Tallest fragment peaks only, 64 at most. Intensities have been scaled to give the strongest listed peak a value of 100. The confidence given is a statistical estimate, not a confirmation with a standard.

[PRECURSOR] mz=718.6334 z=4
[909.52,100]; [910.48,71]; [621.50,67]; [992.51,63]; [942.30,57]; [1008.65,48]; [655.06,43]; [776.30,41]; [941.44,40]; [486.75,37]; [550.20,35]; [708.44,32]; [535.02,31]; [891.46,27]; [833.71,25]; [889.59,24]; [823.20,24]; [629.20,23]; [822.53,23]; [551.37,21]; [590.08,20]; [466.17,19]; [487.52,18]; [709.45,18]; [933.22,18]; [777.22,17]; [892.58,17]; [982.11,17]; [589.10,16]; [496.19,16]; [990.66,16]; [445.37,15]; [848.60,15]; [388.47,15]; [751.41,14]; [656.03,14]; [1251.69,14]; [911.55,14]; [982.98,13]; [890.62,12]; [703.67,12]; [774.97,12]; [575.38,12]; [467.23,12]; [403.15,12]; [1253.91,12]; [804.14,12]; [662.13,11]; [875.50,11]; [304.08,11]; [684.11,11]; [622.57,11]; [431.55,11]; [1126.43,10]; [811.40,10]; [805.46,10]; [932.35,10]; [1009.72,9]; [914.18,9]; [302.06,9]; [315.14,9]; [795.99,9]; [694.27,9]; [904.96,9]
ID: [+229.1629]-HVYFITGESK[+229.1629]DQVSNSAFVER
Match probability: 0.99
Formula: C123[13C]8H201N31[15N]2O39
Theoretical neutral mass: 2870.4969 Da
Precursor error: +2.7 ppm
Bonds covered: 14 of 20
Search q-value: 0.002
Taxon: Drosophila melanogaster
Residues the ladder does not order: H1-V2, Y3-F4, G7-E8, S9-K10, D11-Q12, E20-R21
Ion assignments:
| m/z | ion |
|---|---|
| 304.08 | y2 +ER |
| 403.15 | y3 +V |
| 550.20 | y4 +F |
| 621.50 | y5 +A |
| 708.44 | y6 +S |
| 822.53 | y7 +N |
| 909.52 | y8 +S |
| 1008.65 | y9 +V |
| 1251.69 | y11 +DQ |
| 848.60 | y13++ +SK[+229.1629] |
| 941.44 | y15++ +GE |
| 466.17 | b2 +[+229.1629]-HV |
| 776.30 | b4 +YF |
| 889.59 | b5 +I |
| 445.37 | b5++ |
| 990.66 | b6 +T |
| 589.10 | b8++ +GE |
| 811.40 | b10++ +SK[+229.1629] |
| 982.11 | b13++ +DQV |
| 655.06 | b13+++ |
| 1126.43 | b16++ +SNS |
| 751.41 | b16+++ |
| 891.46 | y8-H2O |
| 622.57 | y5 iso1 |
| 709.45 | y6 iso1 |
| 777.22 | b4 iso1 |
| 890.62 | b5 iso1 |
| 892.58 | y8-H2O iso1 |
| 910.48 | y8 iso1 |
| 1009.72 | y9 iso1 |

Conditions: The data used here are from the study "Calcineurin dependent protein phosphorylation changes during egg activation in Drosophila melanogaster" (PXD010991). Taxonomy: Drosophila melanogaster. Recorded for this sample: material: mature oocytes and activated unfertilized eggs (mixed in TMT set); extract: global proteome (high-pH reversed-phase fractions combined); mixed conditions: control and calcineurin-perturbed germline, oocyte and activated egg. Digested with trypsin. MS/MS acquired on Orbitrap Fusion. Fragment tolerance: 0.5 m/z.